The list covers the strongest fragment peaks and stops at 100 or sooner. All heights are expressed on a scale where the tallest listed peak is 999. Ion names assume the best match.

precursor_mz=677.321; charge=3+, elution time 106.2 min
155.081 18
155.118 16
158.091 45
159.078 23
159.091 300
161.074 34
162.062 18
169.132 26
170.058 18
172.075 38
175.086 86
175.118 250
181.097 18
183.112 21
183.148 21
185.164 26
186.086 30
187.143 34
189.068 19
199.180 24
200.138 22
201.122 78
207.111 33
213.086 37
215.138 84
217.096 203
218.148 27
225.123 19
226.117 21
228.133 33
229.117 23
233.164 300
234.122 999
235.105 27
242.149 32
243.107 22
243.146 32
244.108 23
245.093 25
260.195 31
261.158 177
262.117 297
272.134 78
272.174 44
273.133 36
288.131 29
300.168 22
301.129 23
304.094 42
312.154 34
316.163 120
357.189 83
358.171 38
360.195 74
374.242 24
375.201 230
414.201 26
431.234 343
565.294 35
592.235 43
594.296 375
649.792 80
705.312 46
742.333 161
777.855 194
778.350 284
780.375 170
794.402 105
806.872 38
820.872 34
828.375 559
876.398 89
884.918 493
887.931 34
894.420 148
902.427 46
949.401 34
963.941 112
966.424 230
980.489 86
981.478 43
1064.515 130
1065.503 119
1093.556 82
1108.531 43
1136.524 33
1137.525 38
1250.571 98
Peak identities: y1 +R at 175.12 | y3 +AN at 360.20 | y4 +A at 431.23 | y5 +Y at 594.30 | y6 +W at 780.38 | y7 +N at 894.42 | y9 +VA at 1064.52 | y11^2 +PD[Cation:Na] at 649.79 | y13^2 +NA at 742.33 | y14^2 +A at 777.86 | y15^2 +T at 828.38 | y16^2 +L at 884.92 | b2 +NF at 262.12 | b3 +L at 375.20 | b9 at 966.42 | b11 +VA at 1136.52 | b12 +N at 1250.57 | y1-17 at 158.09 | y2-17 at 272.13 | y16-17^2 at 876.40 | b2-18 at 244.11 | b2-17 at 245.09 | b3-18 at 357.19 | b3-17 at 358.17 | b9-17 at 949.40 | a2 at 234.12 | a11 at 1108.53 | AN internal at 186.09 | LT-28 internal at 187.14 | YA-28 internal at 207.11 | LT internal at 215.14 | FL-28 internal at 233.16 | YA internal at 235.11 | FL internal at 261.16 | NW-28 internal at 273.13 | NW internal at 301.13 | imm W at 159.09 | y14^2 isotope at 778.35 | b11 isotope at 1137.53
Peptide candidates:
  NFLTANAPDVANWYAANR with a sodium ion in place of a proton (+21.982 Da); the site is not settled - fairly confident

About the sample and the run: Protease for the digest: trypsin. The data come from Q Exactive.